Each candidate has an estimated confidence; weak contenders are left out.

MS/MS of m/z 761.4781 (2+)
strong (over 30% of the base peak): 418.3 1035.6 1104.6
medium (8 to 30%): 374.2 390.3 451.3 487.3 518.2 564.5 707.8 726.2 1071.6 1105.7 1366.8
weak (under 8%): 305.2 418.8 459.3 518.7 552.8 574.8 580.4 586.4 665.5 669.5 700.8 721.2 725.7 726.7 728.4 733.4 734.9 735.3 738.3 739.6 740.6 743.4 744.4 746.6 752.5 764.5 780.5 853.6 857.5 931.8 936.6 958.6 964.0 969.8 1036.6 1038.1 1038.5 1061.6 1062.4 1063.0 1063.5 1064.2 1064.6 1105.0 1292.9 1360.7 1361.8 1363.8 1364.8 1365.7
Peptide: (+304.21)-IPAGDVTIK(+304.21) - firm, 99%
Formula: C57[13C]14H122N12[15N]4O19; Share of listed intensity explained: 47%; Bond coverage: 6 of 8; From protein: 2',3'-cyclic-nucleotide 2'-phosphodiesterase (KY5_1974, A0A291Q5V7); Location: 433-441; Precursor neutral mass: 1520.942 Da
Interpreted peaks: y1 at 451.3 | y2 at 564.5 | y3 at 665.5 | y4 at 764.5 | y6 at 936.6 | y8 at 1104.6 | y8 2+ at 552.8 | b1 at 418.3 | b3 at 586.4 | b6 at 857.5 | b7 at 958.6 | b8 at 1071.6 | y4-H2O at 746.6 | a1 at 390.3 | a2 at 487.3 | precursor-H2O 2+ at 752.5

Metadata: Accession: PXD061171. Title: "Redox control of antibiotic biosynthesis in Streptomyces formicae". In terms of species, the sample is from Streptomyces formicae. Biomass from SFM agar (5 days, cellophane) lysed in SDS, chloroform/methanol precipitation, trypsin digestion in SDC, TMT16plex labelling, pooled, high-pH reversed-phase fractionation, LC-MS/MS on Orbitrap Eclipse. Conditions of this sample: material: whole-cell biomass; medium: SFM agar; time: 5 days growth. enzyme=trypsin. The spectra come from Orbitrap Eclipse, and fragmentation was by CID. MS2 resolution: low (0.5 m/z tolerance).